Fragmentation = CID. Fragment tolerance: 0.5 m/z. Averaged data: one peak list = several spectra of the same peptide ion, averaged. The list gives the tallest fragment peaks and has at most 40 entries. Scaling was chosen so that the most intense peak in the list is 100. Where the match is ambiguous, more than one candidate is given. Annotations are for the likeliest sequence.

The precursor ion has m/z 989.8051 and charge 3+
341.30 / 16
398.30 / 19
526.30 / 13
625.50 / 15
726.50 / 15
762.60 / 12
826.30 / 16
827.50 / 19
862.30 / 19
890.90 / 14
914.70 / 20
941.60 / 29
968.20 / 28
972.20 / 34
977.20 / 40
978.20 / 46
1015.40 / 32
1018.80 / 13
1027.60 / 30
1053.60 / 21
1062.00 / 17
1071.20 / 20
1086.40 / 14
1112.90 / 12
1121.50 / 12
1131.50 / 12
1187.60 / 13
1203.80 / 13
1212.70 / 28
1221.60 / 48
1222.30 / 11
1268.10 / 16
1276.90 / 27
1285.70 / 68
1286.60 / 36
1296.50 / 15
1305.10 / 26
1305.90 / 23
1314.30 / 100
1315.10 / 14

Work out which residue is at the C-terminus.
It is lysine (K).

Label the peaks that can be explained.
341.30: y3; 398.30: y4; 526.30: y5; 625.50: y6; 726.50: y7; 827.50: y8; 914.70: y9; 1015.40: y10; 1086.40: y11; 1187.60: y12; 1053.60: y20 2+; 1131.50: y21 2+; 862.30: b7; 762.60: b13 2+; 890.90: b15 2+; 977.20: b17 2+; 1027.60: b18 2+; 1071.20: b19 2+; 1121.50: b20 2+; 1221.60: b22 2+; 1285.70: b23 2+; 1314.30: b24 2+; 968.20: b17-H2O 2+; 1062.00: b19-H2O 2+; 1212.70: b22-H2O 2+; 1276.90: b23-H2O 2+; 1305.10: b24-H2O 2+; 941.60: b16 2+ or b8-H2O

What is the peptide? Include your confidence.
FAC(cam)DVLRPM(ox)GC(cam)TVEQTATSTTVQGPPK (99%)

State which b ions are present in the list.
b7, b13, b15, b17, b18, b19, b20, b22, b23 and b24.

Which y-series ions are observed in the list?
y3, y4, y5, y6, y7, y8, y9, y10, y11, y12, y20 and y21.

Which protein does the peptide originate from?
Pentafunctional AROM polypeptide (aro1, Q9P7R0), residues 677 to 703.

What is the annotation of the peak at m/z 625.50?
The peak at m/z 625.50 belongs to y6, i.e. the last 6 residues (VQGPPK), charge 1+.